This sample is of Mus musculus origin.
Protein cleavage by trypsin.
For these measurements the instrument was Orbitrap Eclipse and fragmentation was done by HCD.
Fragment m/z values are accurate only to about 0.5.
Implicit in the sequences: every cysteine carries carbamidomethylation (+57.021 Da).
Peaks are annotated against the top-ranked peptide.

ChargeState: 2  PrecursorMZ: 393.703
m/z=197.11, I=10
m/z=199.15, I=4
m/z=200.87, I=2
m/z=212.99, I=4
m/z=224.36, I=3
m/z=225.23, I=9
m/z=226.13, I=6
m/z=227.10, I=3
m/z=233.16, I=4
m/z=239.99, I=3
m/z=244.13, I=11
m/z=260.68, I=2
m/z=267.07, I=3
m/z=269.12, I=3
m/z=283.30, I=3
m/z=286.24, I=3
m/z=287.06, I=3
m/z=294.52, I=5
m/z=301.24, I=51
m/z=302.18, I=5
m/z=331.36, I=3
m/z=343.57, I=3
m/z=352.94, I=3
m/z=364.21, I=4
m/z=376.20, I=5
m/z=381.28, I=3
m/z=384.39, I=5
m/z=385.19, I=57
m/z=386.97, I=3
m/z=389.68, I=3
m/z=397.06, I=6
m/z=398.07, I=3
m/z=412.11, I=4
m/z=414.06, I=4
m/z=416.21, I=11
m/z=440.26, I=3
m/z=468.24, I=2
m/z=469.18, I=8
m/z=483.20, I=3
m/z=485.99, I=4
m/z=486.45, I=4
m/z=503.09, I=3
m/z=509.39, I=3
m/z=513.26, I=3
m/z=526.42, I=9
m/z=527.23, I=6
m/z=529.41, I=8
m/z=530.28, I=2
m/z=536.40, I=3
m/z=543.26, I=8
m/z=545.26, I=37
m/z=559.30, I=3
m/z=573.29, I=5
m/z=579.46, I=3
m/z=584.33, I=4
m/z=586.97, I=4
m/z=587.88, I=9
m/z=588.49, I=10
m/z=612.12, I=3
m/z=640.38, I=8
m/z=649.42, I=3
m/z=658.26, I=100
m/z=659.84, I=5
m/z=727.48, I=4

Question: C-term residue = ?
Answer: It is lysine (K).

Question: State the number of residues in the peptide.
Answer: The peptide is 7 residues long.

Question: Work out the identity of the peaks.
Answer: 244.13 (y(2)); 658.26 (y(6)); 543.26 (b(5)); 526.42 (b(5)-NH3); 301.24 (b(3) or y(5)(2+)); 385.19 (precursor-H2O(2+))

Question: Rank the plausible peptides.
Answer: {"QGDLEPK": "85%"}

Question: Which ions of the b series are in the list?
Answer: b5.